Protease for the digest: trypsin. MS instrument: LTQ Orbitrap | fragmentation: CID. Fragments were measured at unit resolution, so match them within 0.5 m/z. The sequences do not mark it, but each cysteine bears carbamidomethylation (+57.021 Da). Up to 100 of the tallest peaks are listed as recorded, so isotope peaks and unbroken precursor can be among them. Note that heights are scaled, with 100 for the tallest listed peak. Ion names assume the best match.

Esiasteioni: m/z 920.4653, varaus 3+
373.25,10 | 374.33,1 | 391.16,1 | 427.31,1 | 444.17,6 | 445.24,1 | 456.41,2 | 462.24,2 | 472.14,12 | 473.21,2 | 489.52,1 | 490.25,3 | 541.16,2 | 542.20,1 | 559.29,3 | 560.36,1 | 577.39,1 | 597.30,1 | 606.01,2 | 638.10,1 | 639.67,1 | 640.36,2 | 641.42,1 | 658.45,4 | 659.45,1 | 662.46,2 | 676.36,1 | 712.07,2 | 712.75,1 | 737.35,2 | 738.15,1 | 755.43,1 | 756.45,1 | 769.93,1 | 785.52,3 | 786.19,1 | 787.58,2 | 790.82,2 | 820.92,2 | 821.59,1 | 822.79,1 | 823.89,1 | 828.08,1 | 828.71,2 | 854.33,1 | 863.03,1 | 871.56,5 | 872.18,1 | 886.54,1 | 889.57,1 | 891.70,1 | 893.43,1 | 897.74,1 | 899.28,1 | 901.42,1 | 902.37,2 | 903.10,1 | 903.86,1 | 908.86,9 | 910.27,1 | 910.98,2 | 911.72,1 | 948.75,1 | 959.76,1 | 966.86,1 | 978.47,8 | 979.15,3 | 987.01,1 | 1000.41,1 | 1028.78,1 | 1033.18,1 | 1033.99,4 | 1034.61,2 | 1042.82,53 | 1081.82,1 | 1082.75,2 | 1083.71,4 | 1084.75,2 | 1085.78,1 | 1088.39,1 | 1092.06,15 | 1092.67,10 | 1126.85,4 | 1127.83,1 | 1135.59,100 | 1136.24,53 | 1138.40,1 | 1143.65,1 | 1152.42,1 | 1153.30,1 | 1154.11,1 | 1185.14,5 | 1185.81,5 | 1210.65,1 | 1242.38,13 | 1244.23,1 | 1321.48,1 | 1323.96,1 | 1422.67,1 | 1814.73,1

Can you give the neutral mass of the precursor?
2758.374 Da, found by subtracting 1.00728 from the m/z and multiplying the difference by 3.

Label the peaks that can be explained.
b3-H2O	373.25
b3-H2O 13C	374.33
y4	456.41
b4-H2O	472.14
b4-H2O 13C	473.21
b4	490.25
b5-H2O	559.29
b5-H2O 13C	560.36
y12++	606.01
b6-H2O	658.45
b6-H2O 13C	659.45
y15++	785.52
y24+++	828.71
y17++	871.56
y20++	1042.82
y21++	1092.06
y22-H2O++	1126.85
y22++	1135.59
y23++	1185.14
y24++	1242.38

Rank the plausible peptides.
EFNVSVQDVTAFVLGGHGDTMVPLAR
Reliability: confident, 99%

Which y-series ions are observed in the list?
y4, y12, y15, y17, y20, y21, y22, y23 and y24.

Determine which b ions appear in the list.
b4.

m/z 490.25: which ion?
The peak at m/z 490.25 comes from b4, that is, the first 4 residues (EFNV), charge 1+.

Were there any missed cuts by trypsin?
Zero missed sites.